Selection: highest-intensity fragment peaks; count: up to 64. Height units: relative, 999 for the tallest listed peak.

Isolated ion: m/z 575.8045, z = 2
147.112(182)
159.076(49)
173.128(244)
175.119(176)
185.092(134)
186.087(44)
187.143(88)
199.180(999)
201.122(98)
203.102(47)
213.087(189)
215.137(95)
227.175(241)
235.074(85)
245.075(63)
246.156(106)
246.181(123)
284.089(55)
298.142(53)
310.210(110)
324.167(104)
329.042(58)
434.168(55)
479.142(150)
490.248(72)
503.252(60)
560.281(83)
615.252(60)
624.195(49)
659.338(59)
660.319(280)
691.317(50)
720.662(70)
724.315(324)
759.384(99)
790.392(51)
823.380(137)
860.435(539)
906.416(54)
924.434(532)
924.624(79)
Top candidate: IITVSM(+15.99)EDVK (secure)
Share of listed intensity explained: 74% | Bonds covered: 7 of 9 | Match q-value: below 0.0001 | Protein: RNA cytosine C(5)-methyltransferase NSUN2 (NSUN2, Q08J23) | Protein positions: 619-628 | Observed mass: 1149.594 Da | Order not fixed by the main ion series: S5-M6
Annotated peaks: {"y1": 147.11, "y2": 246.18, "y4": 490.25, "y6": 724.32, "y7": 823.38, "y8": 924.43, "b2": 227.18, "b7": 790.39, "y6-CH4SO": 660.32, "y7-CH4SO": 759.38, "y8-CH4SO": 860.44, "y8-H2O": 906.42, "b3-H2O": 310.21, "a2": 199.18, "internal TV-CO": 173.13, "internal IT-CO": 187.14, "internal TV": 201.12, "internal IT": 215.14, "internal SM(+15.99)": 235.07, "internal ED": 245.08, "internal SM(+15.99)ED": 479.14}

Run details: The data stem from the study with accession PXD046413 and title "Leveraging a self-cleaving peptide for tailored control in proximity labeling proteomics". The biological source of the sample is Homo sapiens. Experimental condition: material: cells; extract: streptavidin pull-down of biotinylated proteins. Cleaved with trypsin. MS instrument: Q Exactive HF. These are deconvoluted peaks, so an ion of higher charge, the precursor included, can appear at its 1+ m/z.